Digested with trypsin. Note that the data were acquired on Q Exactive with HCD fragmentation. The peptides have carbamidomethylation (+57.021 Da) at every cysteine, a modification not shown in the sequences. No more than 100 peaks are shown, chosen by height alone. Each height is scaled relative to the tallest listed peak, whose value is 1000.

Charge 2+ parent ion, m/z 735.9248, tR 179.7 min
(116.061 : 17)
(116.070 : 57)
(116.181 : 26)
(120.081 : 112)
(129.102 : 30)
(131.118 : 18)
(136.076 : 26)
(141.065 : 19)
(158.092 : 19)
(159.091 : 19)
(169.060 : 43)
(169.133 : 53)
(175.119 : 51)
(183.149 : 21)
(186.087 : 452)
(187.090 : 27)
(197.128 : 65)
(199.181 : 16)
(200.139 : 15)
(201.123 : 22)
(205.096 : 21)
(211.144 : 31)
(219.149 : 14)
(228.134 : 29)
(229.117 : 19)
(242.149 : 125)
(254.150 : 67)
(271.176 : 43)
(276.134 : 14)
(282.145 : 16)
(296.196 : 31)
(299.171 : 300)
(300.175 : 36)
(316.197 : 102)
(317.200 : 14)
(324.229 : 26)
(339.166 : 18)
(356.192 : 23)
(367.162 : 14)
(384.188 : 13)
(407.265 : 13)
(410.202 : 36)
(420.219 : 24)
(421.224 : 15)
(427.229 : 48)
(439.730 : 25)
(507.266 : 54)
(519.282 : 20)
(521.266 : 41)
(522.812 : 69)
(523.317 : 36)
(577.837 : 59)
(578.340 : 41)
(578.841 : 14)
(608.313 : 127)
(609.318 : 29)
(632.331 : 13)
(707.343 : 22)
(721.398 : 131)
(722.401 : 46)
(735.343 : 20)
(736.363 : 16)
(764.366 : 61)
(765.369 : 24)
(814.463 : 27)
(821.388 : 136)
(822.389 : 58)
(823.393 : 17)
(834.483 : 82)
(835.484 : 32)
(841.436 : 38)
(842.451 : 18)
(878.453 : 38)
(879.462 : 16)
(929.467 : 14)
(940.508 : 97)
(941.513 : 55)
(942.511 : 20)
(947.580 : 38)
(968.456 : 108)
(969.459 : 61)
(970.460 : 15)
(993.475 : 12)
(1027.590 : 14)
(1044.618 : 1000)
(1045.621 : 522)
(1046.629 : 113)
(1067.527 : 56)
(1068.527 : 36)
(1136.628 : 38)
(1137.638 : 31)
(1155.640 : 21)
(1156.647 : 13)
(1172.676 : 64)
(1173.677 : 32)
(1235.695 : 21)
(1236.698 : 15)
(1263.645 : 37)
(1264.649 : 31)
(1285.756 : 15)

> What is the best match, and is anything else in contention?
ANLQPLLITGFQR (99%)

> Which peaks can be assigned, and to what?
ion	m/z
y9+	1044.62
y9+ M+1	1045.62
b2+	186.09
b3+	299.17
y6+	721.40
y5+	608.31
int LQ	242.15
y9+ M+2	1046.63
immonium F	120.08
y7+	834.48
y9++	522.81
y10+	1172.68
y10-H2O++	577.84
y4+	507.27
y1+	175.12
b4+	427.23
y6+ M+1	722.40
a3+	271.18
b2-NH3+	169.06
y10-H2O++ M+1	578.34
b3+ M+1	300.18
b4-NH3+	410.20
y9++ M+1	523.32
y7+ M+1	835.48
y10+ M+1	1173.68
int PL	211.14
y5+ M+1	609.32
int NL	228.13
b2+ M+1	187.09
int PLL	324.23
int NLQ	356.19
y10-NH3+	1155.64
int GF	205.10
int PL-CO	183.15
a2+	158.09
b3-NH3+	282.15
int NL-CO	200.14
y11+	1285.76
y9-NH3+	1027.59
y10-H2O++ M+2	578.84
int FQ	276.13
y10-NH3+ M+1	1156.65
Probable second peptide in the scan: KLIDQDQVPVVFGGWTSASR (3+, m/z 735.06): y4+ 420.22, y5+ 521.27, y6+ 707.34, y7+ 764.37, y8+ 821.39, b7+ 841.44, b8+ 940.51, y9+ 968.46, y10+ 1067.53, b10+ 1136.63, b11+ 1235.70, y12+ 1263.65